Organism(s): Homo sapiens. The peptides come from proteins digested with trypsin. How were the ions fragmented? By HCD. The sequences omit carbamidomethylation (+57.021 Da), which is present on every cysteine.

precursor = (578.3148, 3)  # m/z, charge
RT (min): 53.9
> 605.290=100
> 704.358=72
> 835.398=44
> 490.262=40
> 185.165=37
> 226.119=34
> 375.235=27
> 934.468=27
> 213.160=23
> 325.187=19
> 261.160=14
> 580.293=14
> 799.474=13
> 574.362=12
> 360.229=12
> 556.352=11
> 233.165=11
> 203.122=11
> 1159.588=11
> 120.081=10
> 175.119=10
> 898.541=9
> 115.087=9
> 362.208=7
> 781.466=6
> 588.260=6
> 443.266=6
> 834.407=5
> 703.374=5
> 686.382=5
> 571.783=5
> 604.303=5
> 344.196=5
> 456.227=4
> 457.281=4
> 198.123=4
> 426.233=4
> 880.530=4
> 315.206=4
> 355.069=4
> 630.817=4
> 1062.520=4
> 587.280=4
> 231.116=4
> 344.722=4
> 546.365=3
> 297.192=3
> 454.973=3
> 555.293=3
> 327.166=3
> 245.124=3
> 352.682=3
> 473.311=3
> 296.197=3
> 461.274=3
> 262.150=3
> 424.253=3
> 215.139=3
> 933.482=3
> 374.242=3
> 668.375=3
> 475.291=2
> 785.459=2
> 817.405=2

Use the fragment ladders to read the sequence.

The neutral mass is 1731.923 Da for the 3+ precursor at m/z 578.3148.

The y ladder begins at 19.018 (water plus a proton) and is read from the C-terminus:
y1 175.119: +156.101 = R
y2 262.150: +87.031 = S
y3 375.235: +113.085 = L/I
y4 490.262: +115.027 = D
y5 605.290: +115.028 = maybe D
y6 704.358: +99.068 = V
y7 835.398: +131.040 = M
y8 934.468: +99.070 = V
y9 1062.520: +128.052 = Q
y10 1159.588: +97.068 = P
From the last y ion to the intact peptide (MH+): 573.34 = a gap (residues unknown)

b ladder (N-terminus first), start = proton (1.007):
b2 213.160: +212.153 = a gap consistent with L/I + V
b3 360.229: +147.069 = F
b4 473.311: +113.082 = L/I
b5 574.362: +101.051 = T
b7 799.474: +225.112 = a gap consistent with P + Q
b8 898.541: +99.067 = V

Putting the steps together: {212.153}FLTPQVMV{115.028}DLSR. This is not a full sequence. Mass does not tell L from I, so L stands for either.

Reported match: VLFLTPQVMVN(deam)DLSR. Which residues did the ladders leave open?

212.153: VL, 212.152 by calculation
115.028: N(deam), 115.027 by calculation
The whole peptide comes to 1731.923 Da, against 1731.923 measured.

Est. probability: 99%
Interpreted peaks:
mz,ion
175.119,y1
262.150,y2
375.235,y3
490.262,y4
605.290,y5
704.358,y6
352.682,y6^2
835.398,y7
934.468,y8
1062.520,y9
1159.588,y10
580.293,y10^2
630.817,y11^2
213.160,b2
360.229,b3
473.311,b4
574.362,b5
799.474,b7
898.541,b8
245.124,y2-17
587.280,y5-18
588.260,y5-17
571.783,y10-17^2
556.352,b5-18
781.466,b7-18
880.530,b8-18
185.165,a2
546.365,a5
198.123,int PQ-28
203.122,int VM-28
215.139,int LT
226.119,int PQ
231.116,int VM
233.165,int LF-28
261.160,int LF
325.187,int PQV
327.166,int TPQ
344.196,int FLT-18
362.208,int FLT
374.242,int LFL
426.233,int TPQV
456.227,int PQVM
475.291,int LFLT
555.293,int PQVMV
120.081,imm(F)